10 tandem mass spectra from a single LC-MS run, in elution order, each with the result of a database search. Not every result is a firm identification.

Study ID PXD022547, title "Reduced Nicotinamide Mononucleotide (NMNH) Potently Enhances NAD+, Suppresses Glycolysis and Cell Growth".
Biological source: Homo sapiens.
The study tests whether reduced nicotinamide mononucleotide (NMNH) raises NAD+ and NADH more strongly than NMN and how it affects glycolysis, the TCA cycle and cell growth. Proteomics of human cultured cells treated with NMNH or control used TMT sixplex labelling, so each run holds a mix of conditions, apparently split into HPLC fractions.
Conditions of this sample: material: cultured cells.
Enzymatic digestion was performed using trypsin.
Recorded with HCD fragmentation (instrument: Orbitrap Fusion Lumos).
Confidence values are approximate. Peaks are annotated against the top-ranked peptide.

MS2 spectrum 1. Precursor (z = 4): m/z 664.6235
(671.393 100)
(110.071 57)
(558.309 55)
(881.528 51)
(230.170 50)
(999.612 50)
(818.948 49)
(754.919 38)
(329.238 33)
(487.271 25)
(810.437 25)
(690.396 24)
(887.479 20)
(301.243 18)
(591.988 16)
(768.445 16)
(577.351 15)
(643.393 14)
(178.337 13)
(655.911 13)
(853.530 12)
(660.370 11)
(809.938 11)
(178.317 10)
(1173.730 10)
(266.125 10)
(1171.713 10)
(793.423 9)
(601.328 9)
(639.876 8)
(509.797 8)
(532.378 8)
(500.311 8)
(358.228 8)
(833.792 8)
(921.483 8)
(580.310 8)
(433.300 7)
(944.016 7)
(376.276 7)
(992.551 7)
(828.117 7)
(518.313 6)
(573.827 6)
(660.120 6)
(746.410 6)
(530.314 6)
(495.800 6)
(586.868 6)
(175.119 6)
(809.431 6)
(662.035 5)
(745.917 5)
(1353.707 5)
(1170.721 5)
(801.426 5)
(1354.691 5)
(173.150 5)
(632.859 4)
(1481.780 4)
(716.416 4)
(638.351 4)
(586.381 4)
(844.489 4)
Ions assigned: 376.276 y1 +K(+229.16), 433.300 y2 +G, 577.351 y4 +GS, 793.423 y6 +ES, 921.483 y7 +Q, 639.876 y8++ +K(+229.16), 690.396 y9++ +T, 754.919 y10++ +E, 818.948 y11++ +Q, 887.479 y12++ +H, 591.988 y12+++, 944.016 y13++ +L, 992.551 y14++ +P, 662.035 y14+++, 358.228 b1 +(+229.16)-Q, 487.271 b2 +E, 558.309 b3 +A, 671.393 b4 +L, 768.445 b5 +P, 881.528 b6 +L, 509.797 b7++ +H, 573.827 b8++ +Q, 638.351 b9++ +E, 745.917 y10-H2O++, 746.410 y10-NH3++, 809.938 y11-H2O++, 810.437 y11-NH3++, 530.314 a3, 643.393 a4, 853.530 a6, 660.120 precursor-NH3++++, 266.125 internal-HQ, 716.416 internal-QETK(+229.16), 110.071 Imm-H, 230.170 intact tag, 660.370 precursor-NH3++++ M+1
Match: (+229.16)-QEALPLHQETK(+229.16)QESGSGK(+229.16) via the M+1 peak (very strong)

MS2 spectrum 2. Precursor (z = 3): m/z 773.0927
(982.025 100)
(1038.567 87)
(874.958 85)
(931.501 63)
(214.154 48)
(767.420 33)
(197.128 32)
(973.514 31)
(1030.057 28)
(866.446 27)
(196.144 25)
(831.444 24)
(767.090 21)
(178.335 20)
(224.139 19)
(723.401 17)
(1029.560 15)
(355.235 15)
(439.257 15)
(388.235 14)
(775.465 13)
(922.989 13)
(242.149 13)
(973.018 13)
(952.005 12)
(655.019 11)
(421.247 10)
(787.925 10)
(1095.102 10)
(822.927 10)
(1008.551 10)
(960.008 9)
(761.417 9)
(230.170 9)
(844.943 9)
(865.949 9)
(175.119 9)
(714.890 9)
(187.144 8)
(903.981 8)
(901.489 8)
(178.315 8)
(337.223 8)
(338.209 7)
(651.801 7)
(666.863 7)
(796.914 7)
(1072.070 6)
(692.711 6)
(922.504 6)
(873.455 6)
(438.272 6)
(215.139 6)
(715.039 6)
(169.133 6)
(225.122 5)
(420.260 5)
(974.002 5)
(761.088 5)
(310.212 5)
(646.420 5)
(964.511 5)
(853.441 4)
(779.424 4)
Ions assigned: 175.119 y1 +R, 646.420 y3 +NK(+229.16), 775.465 y4 +E, 388.235 y4++, 666.863 y9++, 723.401 y10++ +L, 787.925 y11++ +E, 831.444 y12++ +S, 874.958 y13++ +S, 931.501 y14++ +L, 982.025 y15++ +T, 655.019 y15+++, 1038.567 y16++ +L, 692.711 y16+++, 1095.102 y17++ +L, 242.149 b2 +QL, 355.235 b3 +L, 1072.070 b17++, 873.455 y5-NH3, 1029.560 y6-NH3, 714.890 y10-NH3++, 822.927 y12-NH3++, 865.949 y13-H2O++, 866.446 y13-NH3++, 922.504 y14-H2O++, 922.989 y14-NH3++, 973.018 y15-H2O++, 973.514 y15-NH3++, 1030.057 y16-NH3++, 224.139 b2-H2O, 225.122 b2-NH3, 337.223 b3-H2O, 338.209 b3-NH3, 438.272 b4-H2O, 439.257 b4-NH3, 214.154 a2, 767.090 precursor-H2O+++, 767.420 precursor-NH3+++, 187.144 internal-LT-CO, 197.128 internal-LT-H2O, 215.139 internal-LT, 230.170 intact tag
Match: QLLTLSSELSQARDENK(+229.16)R (very strong)

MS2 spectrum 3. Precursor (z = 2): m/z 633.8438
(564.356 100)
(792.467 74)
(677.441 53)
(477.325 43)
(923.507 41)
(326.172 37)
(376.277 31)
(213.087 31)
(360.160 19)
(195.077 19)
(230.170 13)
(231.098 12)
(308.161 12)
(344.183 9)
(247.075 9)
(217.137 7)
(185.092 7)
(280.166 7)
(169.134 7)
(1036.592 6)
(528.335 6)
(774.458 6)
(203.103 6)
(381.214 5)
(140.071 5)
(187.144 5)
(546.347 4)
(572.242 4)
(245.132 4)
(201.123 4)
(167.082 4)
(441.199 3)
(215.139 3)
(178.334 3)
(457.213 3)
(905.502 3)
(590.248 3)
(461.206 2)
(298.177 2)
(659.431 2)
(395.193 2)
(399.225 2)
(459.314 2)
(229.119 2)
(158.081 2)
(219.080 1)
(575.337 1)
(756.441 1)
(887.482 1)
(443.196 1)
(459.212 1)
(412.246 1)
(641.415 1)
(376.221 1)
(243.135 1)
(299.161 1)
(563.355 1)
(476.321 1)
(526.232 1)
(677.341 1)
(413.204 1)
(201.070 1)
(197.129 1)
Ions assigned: 376.277 y1 +K(+229.16), 477.325 y2 +T, 564.356 y3 +S, 677.441 y4 +L, 792.467 y5 +D, 923.507 y6 +M, 1036.592 y7 +L, 231.098 b2 +ET, 344.183 b3 +L, 590.248 b5 +MD, 459.314 y2-H2O, 546.347 y3-H2O, 659.431 y4-H2O, 774.458 y5-H2O, 905.502 y6-H2O, 213.087 b2-H2O, 326.172 b3-H2O, 457.213 b4-H2O, 572.242 b5-H2O, 203.103 a2, 187.144 internal-TL-CO, 197.129 internal-TL-H2O, 201.123 internal-LS, 215.139 internal-TL, 217.137 internal-LM-CO, 219.080 internal-MD-CO, 229.119 internal-DL, 245.132 internal-LM, 247.075 internal-MD, 360.160 internal-LMD, 461.206 internal-TLMD, 230.170 intact tag
Match: ETLMDLSTK(+229.16) (very strong)

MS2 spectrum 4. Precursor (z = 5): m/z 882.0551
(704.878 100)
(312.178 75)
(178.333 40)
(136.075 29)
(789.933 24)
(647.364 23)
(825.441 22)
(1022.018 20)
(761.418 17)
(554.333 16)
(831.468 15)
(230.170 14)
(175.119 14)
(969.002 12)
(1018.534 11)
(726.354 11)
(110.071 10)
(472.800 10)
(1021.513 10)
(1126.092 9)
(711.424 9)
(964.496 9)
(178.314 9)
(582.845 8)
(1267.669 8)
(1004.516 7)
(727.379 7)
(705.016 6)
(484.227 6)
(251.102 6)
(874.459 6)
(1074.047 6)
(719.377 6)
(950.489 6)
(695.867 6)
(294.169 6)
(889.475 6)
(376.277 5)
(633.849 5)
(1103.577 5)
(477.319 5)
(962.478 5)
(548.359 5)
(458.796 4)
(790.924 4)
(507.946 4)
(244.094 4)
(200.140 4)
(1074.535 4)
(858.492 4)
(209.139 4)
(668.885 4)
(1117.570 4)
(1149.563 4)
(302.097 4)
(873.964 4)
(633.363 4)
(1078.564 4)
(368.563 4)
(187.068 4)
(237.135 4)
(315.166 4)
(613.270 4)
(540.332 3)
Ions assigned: 175.119 y1 +R, 312.178 y2 +H, 484.227 y4 +GD, 613.270 y5 +E, 726.354 y6 +I, 962.478 y8 +HV, 831.468 y13++, 969.002 y15++ +C(+57.02)D, 1018.534 y16++ +V, 472.800 b6++, 554.333 b7++ +Y, 582.845 b8++ +G, 647.364 b9++ +E, 704.878 b10++ +D, 761.418 b11++ +L, 789.933 b12++ +G, 825.441 b13++ +A, 964.496 b15++ +DY, 1021.513 b16++ +N, 294.169 y2-H2O, 1074.047 y17-NH3++, 1117.570 y18-NH3++, 695.867 b10-H2O++, 873.964 b14-H2O++, 874.459 b14-NH3++, 209.139 internal-VH-CO, 237.135 internal-VH, 244.094 internal-GAD, 302.097 internal-GED, 315.166 internal-NLS, 110.071 Imm-H, 136.075 Imm-Y, 230.170 intact tag, 1022.018 b16++ M+1
Match: (+229.16)-AK(+229.16)TGGAYGEDLGADYNLSQVC(+57.02)DGK(+229.16)VSVHVIEGDHR via the M+1 peak (very strong)

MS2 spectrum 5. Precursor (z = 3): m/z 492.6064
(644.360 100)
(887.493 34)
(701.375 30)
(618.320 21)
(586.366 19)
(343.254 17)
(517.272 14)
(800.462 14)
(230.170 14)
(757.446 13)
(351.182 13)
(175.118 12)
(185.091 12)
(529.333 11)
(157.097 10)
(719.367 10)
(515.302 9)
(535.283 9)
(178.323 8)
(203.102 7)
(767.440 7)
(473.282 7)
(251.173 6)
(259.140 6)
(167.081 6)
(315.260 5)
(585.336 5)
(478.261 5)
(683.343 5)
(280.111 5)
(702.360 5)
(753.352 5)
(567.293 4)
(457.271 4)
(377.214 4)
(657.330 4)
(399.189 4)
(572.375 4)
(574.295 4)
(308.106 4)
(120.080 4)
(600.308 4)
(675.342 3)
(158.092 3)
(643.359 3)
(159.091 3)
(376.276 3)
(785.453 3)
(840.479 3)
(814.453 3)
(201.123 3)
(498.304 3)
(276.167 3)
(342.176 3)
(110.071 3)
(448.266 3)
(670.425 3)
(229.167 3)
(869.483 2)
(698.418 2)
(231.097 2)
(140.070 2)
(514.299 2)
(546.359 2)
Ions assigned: none made
Match: unknown

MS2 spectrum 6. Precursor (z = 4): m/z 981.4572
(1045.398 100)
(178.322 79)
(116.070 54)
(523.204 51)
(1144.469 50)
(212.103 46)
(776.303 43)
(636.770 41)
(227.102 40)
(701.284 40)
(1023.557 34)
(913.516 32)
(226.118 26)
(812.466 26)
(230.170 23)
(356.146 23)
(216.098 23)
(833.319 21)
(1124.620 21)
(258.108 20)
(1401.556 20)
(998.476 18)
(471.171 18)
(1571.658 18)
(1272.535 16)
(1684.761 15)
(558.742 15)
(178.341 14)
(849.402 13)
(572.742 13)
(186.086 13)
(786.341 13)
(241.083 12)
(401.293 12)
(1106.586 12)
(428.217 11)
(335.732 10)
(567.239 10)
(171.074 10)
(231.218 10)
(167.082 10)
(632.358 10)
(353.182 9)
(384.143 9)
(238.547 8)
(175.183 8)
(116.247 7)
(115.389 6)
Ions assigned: 116.070 y1 +P, 776.303 b7, 833.319 b8 +G, 1045.398 b10 +PD, 523.204 b10++, 1144.469 b11 +V, 572.742 b11++, 1272.535 b12 +Q, 636.770 b12++, 1401.556 b13 +E, 701.284 b13++, 1571.658 b15 +LG, 786.341 b15++, 1684.761 b16 +L, 226.118 y2-H2O, 227.102 y2-NH3, 186.086 internal-GQ, 212.103 internal-PN, 216.098 internal-QS, 258.108 internal-QE, 356.146 internal-PEE, 428.217 internal-QELG, 471.171 internal-PEED, 567.239 internal-PNPEE, 812.466 internal-PEEVK(+229.16), 913.516 internal-PEEVK(+229.16)T, 230.170 intact tag
Match: TGC(+57.02)ERGDGPDVQELGLPNPEEVK(+229.16)TPEEDEGQSQP (strong)

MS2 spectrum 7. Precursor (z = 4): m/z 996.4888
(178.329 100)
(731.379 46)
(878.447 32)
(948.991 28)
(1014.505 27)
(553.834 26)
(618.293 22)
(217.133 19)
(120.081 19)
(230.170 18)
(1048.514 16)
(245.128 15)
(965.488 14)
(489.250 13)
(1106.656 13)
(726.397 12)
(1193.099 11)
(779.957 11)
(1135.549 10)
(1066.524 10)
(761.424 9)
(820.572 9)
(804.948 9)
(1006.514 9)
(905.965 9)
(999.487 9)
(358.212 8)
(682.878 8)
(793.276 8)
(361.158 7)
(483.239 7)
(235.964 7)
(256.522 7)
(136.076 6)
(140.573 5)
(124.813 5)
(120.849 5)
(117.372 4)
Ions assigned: 820.572 y3 +SK(+229.16)K(+229.16), 1106.656 y6 +GND, 553.834 y6++, 761.424 y11++, 804.948 y12++ +S, 948.991 y15++ +SSN, 1014.505 y16++ +M, 1193.099 y19++ +PFI, 1006.514 y25+++, 489.250 b3 +(+229.16)-GSD, 618.293 b4 +E, 731.379 b5 +L, 878.447 b6 +F, 965.488 b7 +S, 1066.524 b8 +T, 1048.514 b8-H2O, 217.133 internal-PF-CO, 245.128 internal-PF, 358.212 internal-PFI, 361.158 internal-TC(+57.02)V, 120.081 Imm-F, 230.170 intact tag
Match: (+229.16)-GSDELFSTC(+57.02)VTNGPFIMSSNSASAAN(+0.98)GNDSK(+229.16)K(+229.16) via the M+1 peak (strong)

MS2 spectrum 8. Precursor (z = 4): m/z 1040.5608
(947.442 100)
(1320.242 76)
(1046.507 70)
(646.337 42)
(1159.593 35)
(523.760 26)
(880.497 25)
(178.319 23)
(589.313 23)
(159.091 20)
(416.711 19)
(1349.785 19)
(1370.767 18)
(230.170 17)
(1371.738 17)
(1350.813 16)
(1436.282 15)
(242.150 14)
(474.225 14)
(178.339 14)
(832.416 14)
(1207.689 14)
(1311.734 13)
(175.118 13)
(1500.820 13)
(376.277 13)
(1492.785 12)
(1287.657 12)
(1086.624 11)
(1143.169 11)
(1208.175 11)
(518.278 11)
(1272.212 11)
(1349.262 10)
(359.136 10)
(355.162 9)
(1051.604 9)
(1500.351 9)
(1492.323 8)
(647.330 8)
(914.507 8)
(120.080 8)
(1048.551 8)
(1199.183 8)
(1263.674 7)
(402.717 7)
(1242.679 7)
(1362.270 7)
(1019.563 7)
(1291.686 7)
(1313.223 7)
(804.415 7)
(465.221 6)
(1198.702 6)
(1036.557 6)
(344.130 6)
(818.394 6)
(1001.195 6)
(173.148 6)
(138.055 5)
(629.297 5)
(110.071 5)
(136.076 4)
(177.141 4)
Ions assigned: 175.118 y1 +R, 1086.624 y17++, 1143.169 y18++ +I, 1207.689 y19++ +E, 1320.242 y21++ +PQ, 880.497 y21+++, 1370.767 y22++ +T, 1436.282 y23++ +M, 518.278 b4, 589.313 b5 +A, 646.337 b6 +G, 832.416 b7 +W, 947.442 b8 +D, 1046.507 b9 +V, 1159.593 b10 +I, 1287.657 b11 +Q, 1199.183 y19-NH3++, 1311.734 y21-NH3++, 804.415 a7, 242.150 internal-IQ, 355.162 internal-PQE, 359.136 internal-GWD, 120.080 Imm-F, 159.091 Imm-W, 230.170 intact tag
Match: (+229.16)-GSGSAGWDVIQMTPQEIAVNLRPGDK(+229.16)TTFQLQVR via the M+1 peak (strong)

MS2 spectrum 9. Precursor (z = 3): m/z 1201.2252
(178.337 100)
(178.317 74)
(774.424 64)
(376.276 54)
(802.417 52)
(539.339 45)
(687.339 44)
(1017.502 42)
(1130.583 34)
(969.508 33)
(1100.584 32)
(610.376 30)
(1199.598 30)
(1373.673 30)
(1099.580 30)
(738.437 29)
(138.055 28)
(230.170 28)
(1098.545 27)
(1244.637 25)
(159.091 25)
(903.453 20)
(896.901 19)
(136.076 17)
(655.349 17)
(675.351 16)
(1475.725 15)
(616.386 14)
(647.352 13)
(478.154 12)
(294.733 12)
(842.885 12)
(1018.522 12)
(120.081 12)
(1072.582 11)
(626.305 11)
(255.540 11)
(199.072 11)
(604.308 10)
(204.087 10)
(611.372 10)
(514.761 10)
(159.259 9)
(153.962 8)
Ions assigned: 376.276 y1 +K(+229.16), 539.339 y2 +Y, 610.376 y3 +A, 738.437 y4 +Q, 969.508 y6 +C(+57.02)A, 1098.545 y7 +E, 1199.598 y8 +T, 604.308 b4, 675.351 b5 +A, 774.424 b6 +V, 903.453 b7 +E, 1017.502 b8 +N, 1130.583 b9 +L, 1244.637 b10 +N, 1373.673 b11 +E, 647.352 a5, 120.081 Imm-F, 136.076 Imm-Y, 159.091 Imm-W, 230.170 intact tag
Match: (+229.16)-EGTSAVENLNEMQC(+57.02)M(+15.99)WFQTEC(+57.02)AQAYK(+229.16) via the M+2 peak (moderate) or (+229.16)-EGTSAVENLNEM(+15.99)QC(+57.02)MWFQTEC(+57.02)AQAYK(+229.16) via the M+2 peak (very weak)
Same sequence; the site is what is uncertain.

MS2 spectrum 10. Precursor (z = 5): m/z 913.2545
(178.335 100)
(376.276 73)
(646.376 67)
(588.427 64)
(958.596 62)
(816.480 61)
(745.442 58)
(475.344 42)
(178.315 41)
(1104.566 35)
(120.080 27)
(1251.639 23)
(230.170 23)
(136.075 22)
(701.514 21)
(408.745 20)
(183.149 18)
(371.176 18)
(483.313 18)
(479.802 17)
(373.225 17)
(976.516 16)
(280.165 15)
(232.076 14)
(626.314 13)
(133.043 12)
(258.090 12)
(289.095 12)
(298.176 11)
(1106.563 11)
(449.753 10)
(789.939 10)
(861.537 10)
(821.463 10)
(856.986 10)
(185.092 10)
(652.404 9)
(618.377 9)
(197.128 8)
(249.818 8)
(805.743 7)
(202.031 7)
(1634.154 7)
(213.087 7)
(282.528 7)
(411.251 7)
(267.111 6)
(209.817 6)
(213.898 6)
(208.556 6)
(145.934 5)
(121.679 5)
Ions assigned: 376.276 y1 +K(+229.16), 475.344 y2 +V, 588.427 y3 +L, 701.514 y4 +I, 861.537 y5 +C(+57.02), 958.596 y6 +P, 479.802 y6++, 483.313 b3 +(+229.16)-GPV, 646.376 b4 +Y, 745.442 b5 +V, 816.480 b6 +A, 976.516 b7 +C(+57.02), 1104.566 b8 +Q, 1251.639 b9 +F, 618.377 a4, 185.092 internal-DP-CO, 197.128 internal-PV, 213.087 internal-DP, 232.076 internal-AC(+57.02), 258.090 internal-PC(+57.02), 280.165 internal-PIS-H2O, 289.095 internal-C(+57.02)Q, 298.176 internal-PIS, 371.176 internal-PC(+57.02)I, 652.404 internal-PISLLQ, 120.080 Imm-F, 133.043 Imm-C(cam), 136.075 Imm-Y, 230.170 intact tag
Match: (+229.16)-GPVYVAC(+57.02)QFPISLLQAC(+57.02)SGMNDPDFGYSQGNPC(+57.02)ILVK(+229.16) via the M+1 peak (strong)